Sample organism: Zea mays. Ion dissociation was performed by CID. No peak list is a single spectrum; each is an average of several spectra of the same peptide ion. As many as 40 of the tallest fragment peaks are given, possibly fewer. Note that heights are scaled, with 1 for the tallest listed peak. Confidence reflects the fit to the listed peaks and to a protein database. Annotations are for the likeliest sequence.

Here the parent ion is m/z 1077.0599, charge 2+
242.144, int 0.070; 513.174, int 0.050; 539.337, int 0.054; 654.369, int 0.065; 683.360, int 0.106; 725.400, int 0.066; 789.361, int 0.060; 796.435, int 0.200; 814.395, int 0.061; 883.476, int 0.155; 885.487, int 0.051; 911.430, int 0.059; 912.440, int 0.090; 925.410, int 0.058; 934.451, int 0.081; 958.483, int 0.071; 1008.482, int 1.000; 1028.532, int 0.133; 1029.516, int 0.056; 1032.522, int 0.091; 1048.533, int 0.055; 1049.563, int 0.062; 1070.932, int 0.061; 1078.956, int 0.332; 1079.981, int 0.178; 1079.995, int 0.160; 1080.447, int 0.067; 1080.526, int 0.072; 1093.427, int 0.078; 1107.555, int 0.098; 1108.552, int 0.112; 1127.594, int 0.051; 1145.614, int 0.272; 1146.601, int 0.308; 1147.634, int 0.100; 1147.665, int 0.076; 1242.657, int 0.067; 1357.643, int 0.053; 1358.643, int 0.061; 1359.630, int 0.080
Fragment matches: b2 242.14; b5 539.34; b6 654.37; b7 725.40; b8 796.44; y7 814.40; b9 883.48; y8 911.43; y17-17^2+ 912.44; y9 1008.48; b10-18 1028.53; b10-17 1029.52; y10 1107.56; y10 isotope 1108.55; b11-18 1127.59; b11 1145.61; b11 isotope 1146.60; b12 1242.66; y12 1357.64; y12 isotope 1358.64; y12 2nd isotope 1359.63
Best candidate: IQAIIDAASYVPPPPTEDQK
P(correct): 99%
Chemical formula: C97H153N23O32
Share of listed intensity explained: 63%
Bond coverage: 10 of 19